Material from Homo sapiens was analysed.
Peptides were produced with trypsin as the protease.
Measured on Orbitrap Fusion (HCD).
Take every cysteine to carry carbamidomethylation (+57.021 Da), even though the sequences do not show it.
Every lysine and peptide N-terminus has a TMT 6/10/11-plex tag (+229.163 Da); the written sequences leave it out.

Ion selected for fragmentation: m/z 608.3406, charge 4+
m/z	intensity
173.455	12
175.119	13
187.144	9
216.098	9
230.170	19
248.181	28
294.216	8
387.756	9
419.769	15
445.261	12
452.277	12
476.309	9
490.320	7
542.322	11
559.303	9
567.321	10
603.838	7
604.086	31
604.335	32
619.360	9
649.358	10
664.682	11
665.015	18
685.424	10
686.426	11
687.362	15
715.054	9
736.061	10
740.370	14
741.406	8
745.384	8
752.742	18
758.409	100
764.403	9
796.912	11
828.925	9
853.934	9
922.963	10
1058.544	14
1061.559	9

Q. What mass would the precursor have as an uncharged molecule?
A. The m/z less the proton mass (1.00728), all multiplied by 4, is 2429.333 Da.

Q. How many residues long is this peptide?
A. It contains 14 residues.

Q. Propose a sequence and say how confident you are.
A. KHNLCGETEEEKIR (99%)

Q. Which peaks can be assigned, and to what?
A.
175.119 → y1
230.170 → intact tag
294.216 → b1++
387.756 → y4++
419.769 → b3++
452.277 → y5++
476.309 → b4++
567.321 → y7++
603.838 → parent-H2O++++
604.086 → parent-NH3++++
604.335 → parent-NH3++++ M+1
649.358 → b7++
715.054 → b12+++
740.370 → y10++
752.742 → b13+++
764.403 → b9++
796.912 → y11++
828.925 → b10++
853.934 → y12++